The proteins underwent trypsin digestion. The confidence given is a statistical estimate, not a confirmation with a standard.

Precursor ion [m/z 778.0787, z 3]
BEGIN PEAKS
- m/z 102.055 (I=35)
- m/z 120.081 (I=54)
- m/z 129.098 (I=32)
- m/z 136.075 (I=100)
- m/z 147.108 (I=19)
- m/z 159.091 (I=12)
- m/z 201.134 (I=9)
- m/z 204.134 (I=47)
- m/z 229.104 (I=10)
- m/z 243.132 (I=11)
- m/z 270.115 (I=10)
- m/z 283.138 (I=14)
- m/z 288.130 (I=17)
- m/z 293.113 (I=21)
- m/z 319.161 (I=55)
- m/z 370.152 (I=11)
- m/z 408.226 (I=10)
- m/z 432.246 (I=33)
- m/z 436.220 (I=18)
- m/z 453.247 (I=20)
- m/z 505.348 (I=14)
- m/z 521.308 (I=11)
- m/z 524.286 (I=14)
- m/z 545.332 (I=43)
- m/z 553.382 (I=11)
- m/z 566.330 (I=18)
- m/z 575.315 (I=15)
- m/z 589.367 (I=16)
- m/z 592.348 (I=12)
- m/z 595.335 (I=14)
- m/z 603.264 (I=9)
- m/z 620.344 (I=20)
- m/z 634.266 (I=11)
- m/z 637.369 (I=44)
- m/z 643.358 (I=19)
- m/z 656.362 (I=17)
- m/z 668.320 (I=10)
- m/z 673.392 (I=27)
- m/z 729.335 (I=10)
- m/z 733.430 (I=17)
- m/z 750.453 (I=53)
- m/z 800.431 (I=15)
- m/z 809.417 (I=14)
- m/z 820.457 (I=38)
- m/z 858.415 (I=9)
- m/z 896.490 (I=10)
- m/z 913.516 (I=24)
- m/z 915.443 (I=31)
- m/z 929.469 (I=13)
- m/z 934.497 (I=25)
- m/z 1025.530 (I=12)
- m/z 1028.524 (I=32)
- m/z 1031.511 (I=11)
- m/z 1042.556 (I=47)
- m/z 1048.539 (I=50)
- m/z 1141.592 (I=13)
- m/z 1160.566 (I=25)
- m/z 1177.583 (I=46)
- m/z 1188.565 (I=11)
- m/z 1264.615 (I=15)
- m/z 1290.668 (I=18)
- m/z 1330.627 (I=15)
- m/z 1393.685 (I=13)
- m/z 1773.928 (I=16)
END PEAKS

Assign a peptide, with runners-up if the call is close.
LGPNALALYEIENNFQLLDGK
Chance of being right: 0.99

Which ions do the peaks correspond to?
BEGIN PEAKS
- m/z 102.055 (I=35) imm(E)
- m/z 120.081 (I=54) imm(F)
- m/z 129.098 (I=32) ?
- m/z 136.075 (I=100) imm(Y)
- m/z 147.108 (I=19) ?
- m/z 159.091 (I=12) ?
- m/z 201.134 (I=9) ?
- m/z 204.134 (I=47) y2
- m/z 229.104 (I=10) ?
- m/z 243.132 (I=11) EI internal
- m/z 270.115 (I=10) ?
- m/z 283.138 (I=14) PNA internal
- m/z 288.130 (I=17) ?
- m/z 293.113 (I=21) YE internal
- m/z 319.161 (I=55) y3
- m/z 370.152 (I=11) ?
- m/z 408.226 (I=10) ?
- m/z 432.246 (I=33) y4
- m/z 436.220 (I=18) b5-17
- m/z 453.247 (I=20) b5
- m/z 505.348 (I=14) ?
- m/z 521.308 (I=11) ?
- m/z 524.286 (I=14) ?
- m/z 545.332 (I=43) y5
- m/z 553.382 (I=11) ?
- m/z 566.330 (I=18) b6
- m/z 575.315 (I=15) ?
- m/z 589.367 (I=16) ?
- m/z 592.348 (I=12) ?
- m/z 595.335 (I=14) ?
- m/z 603.264 (I=9) ?
- m/z 620.344 (I=20) b7-17
- m/z 634.266 (I=11) ?
- m/z 637.369 (I=44) b7
- m/z 643.358 (I=19) ?
- m/z 656.362 (I=17) y6-17
- m/z 668.320 (I=10) ?
- m/z 673.392 (I=27) y6
- m/z 729.335 (I=10) ?
- m/z 733.430 (I=17) b8-17
- m/z 750.453 (I=53) b8
- m/z 800.431 (I=15) ?
- m/z 809.417 (I=14) ?
- m/z 820.457 (I=38) y7
- m/z 858.415 (I=9) ?
- m/z 896.490 (I=10) b9-17
- m/z 913.516 (I=24) b9
- m/z 915.443 (I=31) ?
- m/z 929.469 (I=13) ?
- m/z 934.497 (I=25) y8
- m/z 1025.530 (I=12) b10-17
- m/z 1028.524 (I=32) ?
- m/z 1031.511 (I=11) y9-17
- m/z 1042.556 (I=47) b10
- m/z 1048.539 (I=50) y9
- m/z 1141.592 (I=13) ?
- m/z 1160.566 (I=25) y10-17
- m/z 1177.583 (I=46) y10
- m/z 1188.565 (I=11) ?
- m/z 1264.615 (I=15) ?
- m/z 1290.668 (I=18) y11
- m/z 1330.627 (I=15) ?
- m/z 1393.685 (I=13) ?
- m/z 1773.928 (I=16) ?
END PEAKS

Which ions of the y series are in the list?
y2, y3, y4, y5, y6, y7, y8, y9, y10 and y11.

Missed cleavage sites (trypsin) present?
No.